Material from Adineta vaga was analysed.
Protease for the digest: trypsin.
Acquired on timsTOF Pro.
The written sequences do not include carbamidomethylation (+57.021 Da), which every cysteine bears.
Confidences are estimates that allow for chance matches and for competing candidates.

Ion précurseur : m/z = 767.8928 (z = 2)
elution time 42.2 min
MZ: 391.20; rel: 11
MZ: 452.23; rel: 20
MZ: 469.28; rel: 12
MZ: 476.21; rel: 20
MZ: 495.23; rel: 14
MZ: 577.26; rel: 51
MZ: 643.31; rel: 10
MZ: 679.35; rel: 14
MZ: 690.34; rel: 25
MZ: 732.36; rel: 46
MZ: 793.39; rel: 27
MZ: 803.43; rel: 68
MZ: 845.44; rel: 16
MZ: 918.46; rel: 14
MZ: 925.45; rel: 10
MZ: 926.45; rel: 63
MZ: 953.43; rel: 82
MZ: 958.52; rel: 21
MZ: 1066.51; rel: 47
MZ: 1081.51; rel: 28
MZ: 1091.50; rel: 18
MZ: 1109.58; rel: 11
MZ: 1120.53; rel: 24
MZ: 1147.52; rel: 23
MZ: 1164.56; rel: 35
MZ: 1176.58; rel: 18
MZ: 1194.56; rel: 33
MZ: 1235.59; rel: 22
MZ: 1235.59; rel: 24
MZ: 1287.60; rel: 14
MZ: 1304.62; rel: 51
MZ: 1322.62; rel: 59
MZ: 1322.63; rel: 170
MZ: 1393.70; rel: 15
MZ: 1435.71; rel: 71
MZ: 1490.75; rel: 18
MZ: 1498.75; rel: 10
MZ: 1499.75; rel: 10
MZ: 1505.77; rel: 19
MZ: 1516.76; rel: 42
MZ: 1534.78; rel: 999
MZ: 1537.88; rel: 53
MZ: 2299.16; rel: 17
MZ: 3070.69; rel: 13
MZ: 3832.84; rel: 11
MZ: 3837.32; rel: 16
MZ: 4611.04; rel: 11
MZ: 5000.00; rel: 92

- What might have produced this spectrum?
  1) VLQQICNNLNYR: near certain, 99%

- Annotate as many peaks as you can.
  y3 (452.23); b4 (469.28); y5 (679.35); y6 (793.39); y7 (953.43); y8 (1066.51); y9 (1194.56); y10 (1322.63); y11 (1435.71); prec (1534.78)

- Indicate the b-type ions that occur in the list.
  b4.

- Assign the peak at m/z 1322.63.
  Ion y10 is the peak at m/z 1322.63: the last 10 residues (QQICNNLNYR), charge 1+.